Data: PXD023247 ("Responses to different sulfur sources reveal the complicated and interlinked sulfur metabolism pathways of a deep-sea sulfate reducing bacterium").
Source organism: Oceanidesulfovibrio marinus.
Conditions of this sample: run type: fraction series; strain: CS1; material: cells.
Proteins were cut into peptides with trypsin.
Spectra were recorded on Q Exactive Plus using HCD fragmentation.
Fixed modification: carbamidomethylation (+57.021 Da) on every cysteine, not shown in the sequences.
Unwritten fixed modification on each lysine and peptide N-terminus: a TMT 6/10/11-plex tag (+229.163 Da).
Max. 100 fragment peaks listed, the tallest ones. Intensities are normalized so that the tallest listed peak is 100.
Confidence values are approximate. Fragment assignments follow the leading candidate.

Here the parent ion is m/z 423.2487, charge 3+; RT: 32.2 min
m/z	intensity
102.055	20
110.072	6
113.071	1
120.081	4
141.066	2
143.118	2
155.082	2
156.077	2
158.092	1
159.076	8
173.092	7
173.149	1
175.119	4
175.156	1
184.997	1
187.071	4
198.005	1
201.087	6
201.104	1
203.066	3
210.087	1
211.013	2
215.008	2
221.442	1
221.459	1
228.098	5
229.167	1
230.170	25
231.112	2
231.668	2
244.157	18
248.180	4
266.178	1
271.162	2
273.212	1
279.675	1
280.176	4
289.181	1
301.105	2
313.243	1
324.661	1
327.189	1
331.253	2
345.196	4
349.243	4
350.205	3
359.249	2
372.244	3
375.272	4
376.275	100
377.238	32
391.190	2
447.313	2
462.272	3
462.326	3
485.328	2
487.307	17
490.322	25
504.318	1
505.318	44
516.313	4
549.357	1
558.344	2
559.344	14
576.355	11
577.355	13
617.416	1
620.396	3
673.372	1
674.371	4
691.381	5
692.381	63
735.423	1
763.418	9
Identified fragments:
y1: 376.275
y2: 505.318
y3: 576.355
y4: 691.381
b1: 377.238
b2: 490.322
b3: 577.355
b4: 692.381
b5: 763.418
y1-NH3: 359.249
y2-H2O: 487.307
y2-H2O^2: 244.157
y3-H2O: 558.344
y3-H2O^2: 279.675
y4-H2O: 673.372
b3-H2O: 559.344
b4-H2O: 674.371
a1: 349.243
a2: 462.326
a3: 549.357
a5: 735.423
internal DA-CO: 159.076
internal AE-CO: 173.092
internal DA: 187.071
internal AE: 201.087
internal SD: 203.066
imm(E): 102.055
imm(F): 120.081
cleaved tag: 230.170
Proposed sequence: FLSDAEK (99%)
Elemental formula: C52[13C]8H96N10[15N]2O17
Calculated mass: 1266.7225 Da
Error: +1.4 ppm
Intensity explained: 82%
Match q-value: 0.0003
From protein: Aspartate--tRNA(Asp/Asn) ligase (aspS, A0A6P1ZJT6)
Residues: 392-398
Species: Oceanidesulfovibrio marinus
Residues the ladder does not order: none